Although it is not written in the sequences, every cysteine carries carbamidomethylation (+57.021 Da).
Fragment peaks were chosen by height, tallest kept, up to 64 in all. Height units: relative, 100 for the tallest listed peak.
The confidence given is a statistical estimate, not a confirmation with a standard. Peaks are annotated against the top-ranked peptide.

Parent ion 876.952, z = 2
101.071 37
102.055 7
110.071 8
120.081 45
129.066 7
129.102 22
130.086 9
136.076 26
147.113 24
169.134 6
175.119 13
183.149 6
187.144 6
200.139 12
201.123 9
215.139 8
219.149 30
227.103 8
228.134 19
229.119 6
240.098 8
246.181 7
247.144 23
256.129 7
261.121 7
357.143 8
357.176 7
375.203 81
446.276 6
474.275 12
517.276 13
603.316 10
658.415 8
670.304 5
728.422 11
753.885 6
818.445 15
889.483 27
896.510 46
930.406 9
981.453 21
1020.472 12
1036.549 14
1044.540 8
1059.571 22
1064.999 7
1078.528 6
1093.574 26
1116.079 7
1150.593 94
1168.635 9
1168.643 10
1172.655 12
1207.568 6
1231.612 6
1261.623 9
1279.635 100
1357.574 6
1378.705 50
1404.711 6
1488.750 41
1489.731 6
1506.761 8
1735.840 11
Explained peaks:
| m/z | ion |
|---|---|
| 1150.593 | y11 |
| 375.203 | b3 |
| 1378.705 | y13 |
| 120.081 | immonium F |
| 1488.750 | y14-H2O |
| 101.071 | immonium Q |
| 219.149 | a2 |
| 889.483 | y8 |
| 1093.574 | y10 |
| 147.113 | y1 |
| 247.144 | b2 |
| 129.102 | y1-H2O |
| 228.134 | internal VQ |
| 818.445 | y7 |
| 1036.549 | y9 |
| 200.139 | internal VQ-CO |
| 474.275 | b4 |
| 603.316 | b5 |
| 201.123 | internal VE-CO |
| 130.086 | y1-NH3 |
| 1506.761 | y14 |
| 658.415 | y6 |
| 357.176 | internal QVE |
| 246.181 | y2 |
| 102.055 | immonium E |
| 446.276 | a4 |
| 229.119 | internal VE |
| 753.885 | y14²⁺ |
ID: FVQVEGGFACALDLVK
P(correct): 99%
Close rivals: none close
PTMs: only the fixed ones
Explained intensity: 58%
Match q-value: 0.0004
Neutral mass: 1751.889 Da

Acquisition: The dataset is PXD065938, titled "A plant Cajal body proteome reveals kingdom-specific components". The analysed material came from Nicotiana benthamiana. Sample conditions: material: leaf nuclear fractions and isolated Cajal bodies; extract: fluorescence-activated sorted nuclei and particles, crosslink reversed; method: label-free, Orbitrap Exploris 480, top20 HCD; pooled peak list. Proteins were proteolysed with trypsin. These are deconvoluted peaks, so an ion of higher charge, the precursor included, can appear at its 1+ m/z.